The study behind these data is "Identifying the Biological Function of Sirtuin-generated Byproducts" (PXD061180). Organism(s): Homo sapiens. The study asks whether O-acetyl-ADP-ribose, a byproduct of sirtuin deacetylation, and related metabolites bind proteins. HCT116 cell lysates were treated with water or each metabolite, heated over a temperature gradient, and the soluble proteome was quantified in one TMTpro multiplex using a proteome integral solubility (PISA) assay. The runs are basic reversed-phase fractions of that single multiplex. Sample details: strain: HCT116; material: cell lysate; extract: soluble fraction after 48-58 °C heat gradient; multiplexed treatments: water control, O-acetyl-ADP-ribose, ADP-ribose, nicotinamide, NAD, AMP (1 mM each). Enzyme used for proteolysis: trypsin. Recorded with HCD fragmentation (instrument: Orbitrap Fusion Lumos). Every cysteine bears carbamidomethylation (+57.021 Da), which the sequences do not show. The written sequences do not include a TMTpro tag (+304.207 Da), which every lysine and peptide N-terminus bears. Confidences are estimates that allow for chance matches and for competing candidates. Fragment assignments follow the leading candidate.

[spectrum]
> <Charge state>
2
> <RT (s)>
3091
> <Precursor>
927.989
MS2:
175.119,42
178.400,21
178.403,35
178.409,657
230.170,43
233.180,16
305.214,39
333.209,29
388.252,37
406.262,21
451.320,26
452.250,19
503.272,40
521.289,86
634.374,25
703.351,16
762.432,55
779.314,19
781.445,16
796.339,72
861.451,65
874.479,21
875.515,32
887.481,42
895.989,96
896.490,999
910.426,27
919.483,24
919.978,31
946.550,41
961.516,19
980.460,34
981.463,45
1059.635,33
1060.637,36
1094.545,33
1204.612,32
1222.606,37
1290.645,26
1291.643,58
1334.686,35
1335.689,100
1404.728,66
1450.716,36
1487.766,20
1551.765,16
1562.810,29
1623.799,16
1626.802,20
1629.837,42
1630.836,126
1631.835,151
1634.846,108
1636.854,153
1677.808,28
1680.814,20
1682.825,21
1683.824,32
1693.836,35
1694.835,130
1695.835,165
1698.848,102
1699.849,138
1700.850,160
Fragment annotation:
* 175.119 = y1 +R
* 796.339 = y7
* 980.460 = y9 +AL
* 1334.686 = y12 +IQI
* 406.262 = b1 +T
* 521.289 = b2 +D
* 634.374 = b3 +I
* 762.432 = b4 +Q
* 875.515 = b5 +I
* 946.550 = b6 +A
* 1059.635 = b7 +L
* 779.314 = y7-NH3
* 503.272 = b2-H2O
* 305.214 = tag ion
* 1060.637 = b7 M+1
Call: TDIQIALPSGCYGR (90%)
Calculated mass: 1853.9630 Da
Matched intensity: 13%
Backbone bonds with an ion: 8 of 13
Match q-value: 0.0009
Species: Homo sapiens